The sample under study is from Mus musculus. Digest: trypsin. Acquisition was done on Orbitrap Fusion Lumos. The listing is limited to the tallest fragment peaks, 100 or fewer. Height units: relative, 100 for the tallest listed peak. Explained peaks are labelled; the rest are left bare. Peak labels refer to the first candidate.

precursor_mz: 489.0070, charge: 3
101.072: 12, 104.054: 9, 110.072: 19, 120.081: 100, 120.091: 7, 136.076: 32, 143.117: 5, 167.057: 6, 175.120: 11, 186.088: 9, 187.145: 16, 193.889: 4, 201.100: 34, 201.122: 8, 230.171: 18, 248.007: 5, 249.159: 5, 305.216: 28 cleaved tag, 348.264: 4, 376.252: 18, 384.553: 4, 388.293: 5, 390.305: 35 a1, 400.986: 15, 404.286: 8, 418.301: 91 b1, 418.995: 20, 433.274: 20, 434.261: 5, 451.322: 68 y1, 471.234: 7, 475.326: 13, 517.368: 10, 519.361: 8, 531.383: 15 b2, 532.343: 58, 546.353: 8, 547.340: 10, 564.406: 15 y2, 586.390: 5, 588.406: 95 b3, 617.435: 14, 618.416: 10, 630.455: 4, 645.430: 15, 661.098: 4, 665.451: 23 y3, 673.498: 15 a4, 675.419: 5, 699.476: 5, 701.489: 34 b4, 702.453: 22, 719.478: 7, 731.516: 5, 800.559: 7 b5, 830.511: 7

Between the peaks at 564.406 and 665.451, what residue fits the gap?
The spacing of 101.045 matches threonine (T), whose residue mass is 101.048.

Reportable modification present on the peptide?
Yes, the peptide bears a TMTpro tag on the N-terminus and a TMTpro tag on K8.

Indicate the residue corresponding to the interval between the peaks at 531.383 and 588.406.
A residue mass of 57.021, that of glycine (G), matches the observed gap of 57.023.

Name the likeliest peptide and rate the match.
[TMTpro]-LIGIVTLK[TMTpro] [confident, 99%]

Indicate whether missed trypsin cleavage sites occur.
It has none.